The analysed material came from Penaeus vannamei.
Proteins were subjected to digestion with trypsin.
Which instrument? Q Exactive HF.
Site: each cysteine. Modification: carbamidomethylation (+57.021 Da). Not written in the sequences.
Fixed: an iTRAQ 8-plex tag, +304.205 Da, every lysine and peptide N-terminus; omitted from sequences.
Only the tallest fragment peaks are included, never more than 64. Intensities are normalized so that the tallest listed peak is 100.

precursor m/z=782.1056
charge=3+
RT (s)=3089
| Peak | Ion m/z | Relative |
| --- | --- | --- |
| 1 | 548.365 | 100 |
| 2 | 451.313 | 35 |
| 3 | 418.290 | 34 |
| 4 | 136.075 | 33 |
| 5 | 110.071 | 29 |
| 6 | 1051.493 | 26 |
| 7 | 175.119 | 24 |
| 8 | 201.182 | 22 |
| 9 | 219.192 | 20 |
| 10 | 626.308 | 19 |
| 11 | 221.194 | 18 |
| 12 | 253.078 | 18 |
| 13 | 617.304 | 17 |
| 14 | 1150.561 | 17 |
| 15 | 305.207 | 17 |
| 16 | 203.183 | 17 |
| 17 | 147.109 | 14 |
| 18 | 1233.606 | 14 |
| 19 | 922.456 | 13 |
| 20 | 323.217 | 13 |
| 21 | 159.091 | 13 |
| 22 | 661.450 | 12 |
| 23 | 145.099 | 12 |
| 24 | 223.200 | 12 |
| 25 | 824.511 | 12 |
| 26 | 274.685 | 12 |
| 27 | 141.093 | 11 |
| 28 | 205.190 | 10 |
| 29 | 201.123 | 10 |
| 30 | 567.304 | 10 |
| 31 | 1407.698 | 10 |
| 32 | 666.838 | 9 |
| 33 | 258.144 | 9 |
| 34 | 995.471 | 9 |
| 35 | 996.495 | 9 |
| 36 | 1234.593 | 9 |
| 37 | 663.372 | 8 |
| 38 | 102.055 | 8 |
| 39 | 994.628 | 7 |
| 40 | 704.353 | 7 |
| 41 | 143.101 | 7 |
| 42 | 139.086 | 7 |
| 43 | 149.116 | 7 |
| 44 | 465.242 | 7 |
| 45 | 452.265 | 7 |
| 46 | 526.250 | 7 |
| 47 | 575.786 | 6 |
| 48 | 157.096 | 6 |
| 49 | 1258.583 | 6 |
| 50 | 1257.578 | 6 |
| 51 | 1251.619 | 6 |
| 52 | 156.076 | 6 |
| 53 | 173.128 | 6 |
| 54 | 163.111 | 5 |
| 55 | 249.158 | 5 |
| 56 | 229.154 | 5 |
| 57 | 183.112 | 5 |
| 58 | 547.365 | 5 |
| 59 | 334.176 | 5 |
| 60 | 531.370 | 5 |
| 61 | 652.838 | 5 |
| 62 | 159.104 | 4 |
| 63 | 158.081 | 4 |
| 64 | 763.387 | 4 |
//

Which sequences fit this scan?
1. IMNSGDEVTVGLYLPK - 99%

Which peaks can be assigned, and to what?
ion	m/z
y2	548.37
y1	451.31
b1	418.29
imm. Y	136.08
b7	1051.49
b8	1150.56
b9-18	1233.61
b6	922.46
y3	661.45
y4	824.51
y2^2	274.69
internal-VT	201.12
b11	1407.70
internal-TVG	258.14
b9-17	1234.59
b3	663.37
imm. E	102.06
y6	994.63
internal-VG	157.10
b9	1251.62
internal-VT-28	173.13
internal-VT-18	183.11